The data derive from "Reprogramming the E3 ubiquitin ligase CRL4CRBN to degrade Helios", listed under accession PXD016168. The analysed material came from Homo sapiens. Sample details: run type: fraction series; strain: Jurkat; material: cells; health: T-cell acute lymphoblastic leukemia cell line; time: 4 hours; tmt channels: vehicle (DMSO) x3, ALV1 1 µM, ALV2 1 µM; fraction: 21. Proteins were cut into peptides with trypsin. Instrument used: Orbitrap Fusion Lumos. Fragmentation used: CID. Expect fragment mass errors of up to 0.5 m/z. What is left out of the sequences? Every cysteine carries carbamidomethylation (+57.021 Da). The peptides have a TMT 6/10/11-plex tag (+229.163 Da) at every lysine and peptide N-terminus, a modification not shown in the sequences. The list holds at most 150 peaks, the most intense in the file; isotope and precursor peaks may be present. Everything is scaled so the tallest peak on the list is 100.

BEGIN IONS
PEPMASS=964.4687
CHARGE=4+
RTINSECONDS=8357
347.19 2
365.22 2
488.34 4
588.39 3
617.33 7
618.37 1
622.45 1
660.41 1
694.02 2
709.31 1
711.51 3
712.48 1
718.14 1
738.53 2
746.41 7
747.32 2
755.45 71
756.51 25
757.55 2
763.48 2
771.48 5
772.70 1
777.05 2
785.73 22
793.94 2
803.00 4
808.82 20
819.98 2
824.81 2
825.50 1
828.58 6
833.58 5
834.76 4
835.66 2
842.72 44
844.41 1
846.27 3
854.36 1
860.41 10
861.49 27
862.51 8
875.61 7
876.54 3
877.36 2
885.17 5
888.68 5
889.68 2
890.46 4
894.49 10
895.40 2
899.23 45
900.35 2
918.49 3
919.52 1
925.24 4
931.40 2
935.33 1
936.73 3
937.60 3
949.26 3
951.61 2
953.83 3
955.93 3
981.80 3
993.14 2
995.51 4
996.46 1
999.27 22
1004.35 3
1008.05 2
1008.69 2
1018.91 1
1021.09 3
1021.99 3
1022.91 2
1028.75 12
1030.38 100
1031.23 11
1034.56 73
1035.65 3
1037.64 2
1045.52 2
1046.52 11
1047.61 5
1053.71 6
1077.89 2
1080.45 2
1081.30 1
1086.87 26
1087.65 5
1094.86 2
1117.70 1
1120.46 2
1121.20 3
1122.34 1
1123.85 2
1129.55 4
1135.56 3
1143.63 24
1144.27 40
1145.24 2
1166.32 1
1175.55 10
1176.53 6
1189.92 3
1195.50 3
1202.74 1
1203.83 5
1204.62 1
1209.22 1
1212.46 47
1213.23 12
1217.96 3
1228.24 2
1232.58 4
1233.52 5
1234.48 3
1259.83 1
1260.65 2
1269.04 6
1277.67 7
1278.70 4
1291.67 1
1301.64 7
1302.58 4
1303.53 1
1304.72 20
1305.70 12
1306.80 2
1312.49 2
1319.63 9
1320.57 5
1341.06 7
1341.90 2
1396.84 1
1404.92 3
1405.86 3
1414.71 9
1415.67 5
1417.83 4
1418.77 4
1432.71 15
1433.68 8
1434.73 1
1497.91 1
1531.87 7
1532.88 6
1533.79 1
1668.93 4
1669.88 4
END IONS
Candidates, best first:
1. EEEEDGQEGSIHNLPLVTSQRPFYDGPMPTPR | 99%
Modified residues: only the fixed ones
Chemical formula: C164[13C]4H257N44[15N]O57S
Mass error: +1.0 ppm
Bonds covered: 16 of 31
Protein: WD repeat and HMG-box DNA-binding protein 1 (WDHD1, O75717)
Protein's organism: Homo sapiens
Neutral mass: 3853.846 Da
Order not fixed by the main ion series: E1-E2, P15-V17, T18-R21, P22-D25, G26-R32
Annotated peaks: y7 755.45, y11 1277.67, y18^2 1030.38, y19^2 1086.87, y20^2 1143.63, y21^2 1212.46, y21^3 808.82, y24^3 894.49, y27^3 999.27, b2 488.34, b3 617.33, b4 746.41, b5 861.49, b6 918.49, b7 1046.52, b8 1175.55, b9 1232.58, b10 1319.63, b11 1432.71, b12^2 785.73, b13^2 842.72, b14^2 899.23, b17^2 1053.71, b21^3 860.41, b25^3 1034.56, b11-18 1414.71, b3 isotope 618.37, b4 isotope 747.32, y7 isotope 756.51, b5 isotope 862.51, b6 isotope 919.52, b7 isotope 1047.61, b8 isotope 1176.53, y11 isotope 1278.70, b10 isotope 1320.57